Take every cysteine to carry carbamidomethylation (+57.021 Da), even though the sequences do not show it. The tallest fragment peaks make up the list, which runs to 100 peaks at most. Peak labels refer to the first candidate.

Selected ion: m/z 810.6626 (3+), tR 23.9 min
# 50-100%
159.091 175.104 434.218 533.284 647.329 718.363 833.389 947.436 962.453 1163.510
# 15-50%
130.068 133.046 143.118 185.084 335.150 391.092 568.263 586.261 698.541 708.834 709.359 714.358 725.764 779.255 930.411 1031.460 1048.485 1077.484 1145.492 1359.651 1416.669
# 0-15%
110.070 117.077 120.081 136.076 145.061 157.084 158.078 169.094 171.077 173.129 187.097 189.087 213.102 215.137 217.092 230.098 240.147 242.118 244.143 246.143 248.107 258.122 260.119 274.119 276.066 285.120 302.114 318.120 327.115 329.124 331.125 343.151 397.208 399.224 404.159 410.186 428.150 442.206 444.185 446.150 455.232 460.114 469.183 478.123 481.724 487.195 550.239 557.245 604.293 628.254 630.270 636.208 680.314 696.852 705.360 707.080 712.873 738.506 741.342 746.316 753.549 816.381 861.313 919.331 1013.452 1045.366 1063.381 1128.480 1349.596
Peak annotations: y2+ (335.150) | y3+ (434.218) | y4+ (533.284) | y5+ (647.329) | y6+ (718.363) | y7+ (833.389) | y8+ (947.436) | y9+ (1048.485) | y10+ (1163.510) | y11+ (1349.596) | b2+ (145.061) | b4+ (404.159) | y2-NH3+ (318.120) | y8-NH3+ (930.411) | y9-NH3+ (1031.460) | y10-H2O+ (1145.492) | b3-H2O+ (329.124) | b5-H2O+ (487.195) | b6-H2O+ (586.261) | b8-H2O+ (861.313) | b10-H2O+ (1063.381) | int SW (274.119) | int CD (276.066) | int WD (302.114) | int DTN (331.125) | int CDD (391.092) | int DTND (446.150) | int CDDS (478.123) | imm W (159.091)
Leading candidate: GSW[Oxidation]GTVCDDSWDTNDANVVCR (75%); else anything else (25%)

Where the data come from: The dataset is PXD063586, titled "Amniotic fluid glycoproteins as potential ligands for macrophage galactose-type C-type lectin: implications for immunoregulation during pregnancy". Taxon: Homo sapiens. The sample: material: amniotic fluid. Enzyme: trypsin. The instrument used was Orbitrap Exploris 480.